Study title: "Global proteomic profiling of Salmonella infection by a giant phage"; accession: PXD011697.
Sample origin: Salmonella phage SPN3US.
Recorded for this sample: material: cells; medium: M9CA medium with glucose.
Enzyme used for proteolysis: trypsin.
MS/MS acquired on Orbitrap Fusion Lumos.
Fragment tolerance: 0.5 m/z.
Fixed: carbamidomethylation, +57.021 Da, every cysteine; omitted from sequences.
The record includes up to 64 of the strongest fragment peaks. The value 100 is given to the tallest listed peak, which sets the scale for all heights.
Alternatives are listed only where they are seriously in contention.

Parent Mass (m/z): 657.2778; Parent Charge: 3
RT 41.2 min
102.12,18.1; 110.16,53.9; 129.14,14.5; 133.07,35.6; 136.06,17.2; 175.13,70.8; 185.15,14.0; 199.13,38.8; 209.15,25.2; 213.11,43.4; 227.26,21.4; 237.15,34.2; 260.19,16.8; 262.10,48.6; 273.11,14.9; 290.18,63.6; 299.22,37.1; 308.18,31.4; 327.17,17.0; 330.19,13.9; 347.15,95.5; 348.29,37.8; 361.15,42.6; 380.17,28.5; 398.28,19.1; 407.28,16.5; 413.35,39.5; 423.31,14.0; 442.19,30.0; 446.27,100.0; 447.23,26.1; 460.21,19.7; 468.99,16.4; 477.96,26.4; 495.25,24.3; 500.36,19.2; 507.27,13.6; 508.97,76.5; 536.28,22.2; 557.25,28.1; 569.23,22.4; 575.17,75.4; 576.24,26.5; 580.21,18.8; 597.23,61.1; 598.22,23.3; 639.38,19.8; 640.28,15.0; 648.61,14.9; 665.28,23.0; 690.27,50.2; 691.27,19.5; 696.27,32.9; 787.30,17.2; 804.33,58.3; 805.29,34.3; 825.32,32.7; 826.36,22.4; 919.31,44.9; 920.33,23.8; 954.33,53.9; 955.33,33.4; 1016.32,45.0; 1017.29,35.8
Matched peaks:
m/z 175.13: y1 +R
m/z 290.18: y2 +D
m/z 347.15: y3 +G
m/z 446.27: y4 +V
m/z 575.17: y5 +E
m/z 690.27: y6 +D
m/z 804.33: y7 +N
m/z 919.31: y8 +D
m/z 1016.32: y9 +P
m/z 508.97: y9++
m/z 361.15: b3 +CEA
m/z 597.23: b5 +VH
m/z 299.22: b5++
m/z 696.27: b6 +V
m/z 825.32: b7 +E
m/z 413.35: b7++
m/z 954.33: b8 +E
m/z 477.96: b8++
m/z 273.11: y2-NH3
m/z 330.19: y3-NH3
m/z 557.25: y5-H2O
m/z 787.30: y7-NH3
m/z 442.19: b4-H2O
m/z 133.07: a1
m/z 262.10: a2
m/z 569.23: a5
m/z 460.21: b4 or y8++
m/z 110.16: imm H
m/z 447.23: y4 isotope
m/z 576.24: y5 isotope
m/z 598.22: b5 isotope
m/z 691.27: y6 isotope
m/z 805.29: y7 isotope
m/z 826.36: b7 isotope
m/z 920.33: y8 isotope
m/z 955.33: b8 isotope
m/z 1017.29: y9 isotope
Shortlist:
1) CEAVHVEEPDNDEVGDR - 99%
PTMs: only the fixed ones
Molecular formula: C78H120N24O34S
Calculated monoisotopic mass: 1968.8119 Da
Intensity explained: 72%
Backbone bonds with an ion: 13 of 16
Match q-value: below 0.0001
Protein: Uncharacterized protein (SPN3US_0201, G5DEU4)
Position in protein: 188-204
Protein's organism: Salmonella phage
Measured neutral mass: 1968.812 Da